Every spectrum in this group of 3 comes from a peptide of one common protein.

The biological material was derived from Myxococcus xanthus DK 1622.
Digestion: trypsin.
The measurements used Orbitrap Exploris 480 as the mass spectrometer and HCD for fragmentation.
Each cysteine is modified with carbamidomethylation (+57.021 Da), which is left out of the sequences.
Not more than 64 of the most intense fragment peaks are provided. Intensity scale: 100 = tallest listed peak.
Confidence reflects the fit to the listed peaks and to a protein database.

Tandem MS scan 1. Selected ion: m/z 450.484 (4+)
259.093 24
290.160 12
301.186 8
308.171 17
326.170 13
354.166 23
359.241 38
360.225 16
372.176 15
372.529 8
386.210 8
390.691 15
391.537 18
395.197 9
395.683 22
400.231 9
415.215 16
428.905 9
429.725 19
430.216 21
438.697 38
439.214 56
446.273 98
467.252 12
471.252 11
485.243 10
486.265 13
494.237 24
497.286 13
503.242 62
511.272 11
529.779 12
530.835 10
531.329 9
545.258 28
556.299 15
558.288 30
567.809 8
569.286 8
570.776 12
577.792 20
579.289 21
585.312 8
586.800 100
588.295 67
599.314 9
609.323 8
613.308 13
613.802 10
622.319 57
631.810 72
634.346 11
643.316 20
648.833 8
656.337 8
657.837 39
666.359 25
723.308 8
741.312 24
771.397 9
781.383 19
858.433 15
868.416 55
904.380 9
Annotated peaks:
259.093,b2
354.166,b3-H2O
360.225,y4
372.176,b3
372.529,y11(3+)
391.537,y12(3+)
415.215,y13(3+)
429.725,y8(2+)
467.252,b4-H2O
486.265,y9(2+)
497.286,y5
529.779,y10(2+)
556.299,b5
558.288,y11(2+)
577.792,y12-H2O(2+)
586.800,y12(2+)
609.323,b6-H2O
613.308,y13-H2O(2+)
613.802,y13-NH3(2+)
622.319,y13(2+)
634.346,y6
648.833,y14-H2O(2+)
657.837,y14(2+)
771.397,y7
858.433,y8
Assignment: EEILAAGGSLSHHHGVGK (very high)

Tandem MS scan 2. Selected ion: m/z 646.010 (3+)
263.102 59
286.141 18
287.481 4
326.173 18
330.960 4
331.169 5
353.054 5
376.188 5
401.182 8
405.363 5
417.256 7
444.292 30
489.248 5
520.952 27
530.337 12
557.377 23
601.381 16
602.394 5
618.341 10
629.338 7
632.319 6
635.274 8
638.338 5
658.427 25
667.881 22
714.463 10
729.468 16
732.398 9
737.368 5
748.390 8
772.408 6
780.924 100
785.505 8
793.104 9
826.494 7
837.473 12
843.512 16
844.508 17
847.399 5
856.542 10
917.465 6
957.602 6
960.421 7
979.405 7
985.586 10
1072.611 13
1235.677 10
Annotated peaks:
263.102,b2
326.173,int. PEV
376.188,b3
417.256,y3
520.952,y14(3+)
530.337,y4
601.381,y5
618.341,y11(2+)
667.881,y12(2+)
714.463,y6
732.398,y13(2+)
772.408,y14-NH3(2+)
780.924,y14(2+)
785.505,y7
837.473,y15(2+)
856.542,y8
985.586,y9
1072.611,y10
1235.677,y11
Assignment: DFLPEVYSEAALALNRK (very high)
Another precursor seems to contribute: VDAYGEVDELNATLGLVR (3+), giving b3 286.141, y4 444.292, y5 557.377, y6 658.427, y7 729.468, y8 843.512

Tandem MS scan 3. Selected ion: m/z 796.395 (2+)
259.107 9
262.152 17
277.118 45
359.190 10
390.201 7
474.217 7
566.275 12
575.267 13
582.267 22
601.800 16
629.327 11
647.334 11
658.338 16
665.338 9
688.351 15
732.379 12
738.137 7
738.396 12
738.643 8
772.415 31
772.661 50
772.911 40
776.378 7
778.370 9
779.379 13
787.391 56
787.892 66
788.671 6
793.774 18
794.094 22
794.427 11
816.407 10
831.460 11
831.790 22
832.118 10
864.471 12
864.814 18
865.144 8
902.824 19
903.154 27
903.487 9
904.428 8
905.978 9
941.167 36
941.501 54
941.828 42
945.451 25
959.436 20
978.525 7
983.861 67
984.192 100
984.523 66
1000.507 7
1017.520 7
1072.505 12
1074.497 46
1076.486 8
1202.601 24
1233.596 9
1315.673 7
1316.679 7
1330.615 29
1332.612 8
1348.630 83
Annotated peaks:
259.107,b2-H2O
277.118,b2
359.190,y3
390.201,b3
474.217,y4
575.267,y5
601.800,y10(2+)
629.327,b5-H2O
647.334,b5
658.338,y11(2+)
688.351,y6
776.378,b6
787.391,p-H2O(2+)
787.892,p-NH3(2+)
816.407,y7
904.428,b7
945.451,y8
1000.507,b8-NH3
1017.520,b8
1074.497,y9
1202.601,y10
1233.596,b10
1315.673,y11
1316.679,y11 13C
1330.615,b11-H2O
1348.630,b11
Assignment: EFLKEEQLTDDPK (very high)

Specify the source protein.
Oxidase, FAD binding (MXAN_1676, Q1DBP5).

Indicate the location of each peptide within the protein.
EFLKEEQLTDDPK (127-139), EEILAAGGSLSHHHGVGK (563-580), DFLPEVYSEAALALNRK (584-600).

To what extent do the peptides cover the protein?
Coverage: 48 of 631 residues, 8%.